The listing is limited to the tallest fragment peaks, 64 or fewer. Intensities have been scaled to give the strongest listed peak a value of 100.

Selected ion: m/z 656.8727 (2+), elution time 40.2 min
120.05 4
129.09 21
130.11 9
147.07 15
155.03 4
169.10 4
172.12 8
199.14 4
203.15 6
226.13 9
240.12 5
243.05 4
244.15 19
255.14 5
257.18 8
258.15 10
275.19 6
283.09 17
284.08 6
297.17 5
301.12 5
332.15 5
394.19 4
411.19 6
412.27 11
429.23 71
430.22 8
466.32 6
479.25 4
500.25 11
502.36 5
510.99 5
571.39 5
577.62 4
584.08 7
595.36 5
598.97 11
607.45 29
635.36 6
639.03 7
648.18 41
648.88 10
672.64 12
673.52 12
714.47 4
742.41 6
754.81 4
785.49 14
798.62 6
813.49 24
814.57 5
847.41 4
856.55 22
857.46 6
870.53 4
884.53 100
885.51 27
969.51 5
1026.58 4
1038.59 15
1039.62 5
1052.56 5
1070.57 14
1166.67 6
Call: VPLREFAAPGQK
ID confidence: 99%
Modified residues: none | Chemical formula: C60H97N17O16 | Mass error: +0.7 ppm | Explained intensity: 68% | Bonds covered: 10 of 11 | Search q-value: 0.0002 | Observed mass: 1311.731 Da | Order not fixed by the main ion series: P2-L3
Labelled peaks:
120.05 4 immonium F
129.09 21 y1-H2O
130.11 9 none
147.07 15 y1
155.03 4 none
169.10 4 a2
172.12 8 none
199.14 4 none
203.15 6 none
226.13 9 none
240.12 5 none
243.05 4 none
244.15 19 none
255.14 5 none
257.18 8 y2-H2O
258.15 10 y2-NH3
275.19 6 y2
283.09 17 none
284.08 6 none
297.17 5 none
301.12 5 none
332.15 5 y3
394.19 4 none
411.19 6 y4-H2O
412.27 11 y4-NH3
429.23 71 y4
430.22 8 y4 M+1
466.32 6 b4
479.25 4 none
500.25 11 y5
502.36 5 y9++
510.99 5 none
571.39 5 y6
577.62 4 none
584.08 7 none
595.36 5 b5
598.97 11 none
607.45 29 y11++
635.36 6 none
639.03 7 none
648.18 41 precursor-H2O++
648.88 10 none
672.64 12 none
673.52 12 none
714.47 4 a6
742.41 6 b6
754.81 4 none
785.49 14 a7
798.62 6 none
813.49 24 b7
814.57 5 b7 M+1
847.41 4 y8
856.55 22 a8
857.46 6 none
870.53 4 none
884.53 100 b8
885.51 27 b8 M+1
969.51 5 none
1026.58 4 none
1038.59 15 b10
1039.62 5 b10 M+1
1052.56 5 none
1070.57 14 none
1166.67 6 b11

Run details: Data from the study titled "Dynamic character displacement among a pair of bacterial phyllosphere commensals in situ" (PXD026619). The study's record names Rhizobium sp. Leaf68 and Sphingomonas sp. Leaf257. Digestion protease: trypsin. Instrument and fragmentation method: Orbitrap Fusion, HCD. Fragment m/z values are accurate only to about 0.5.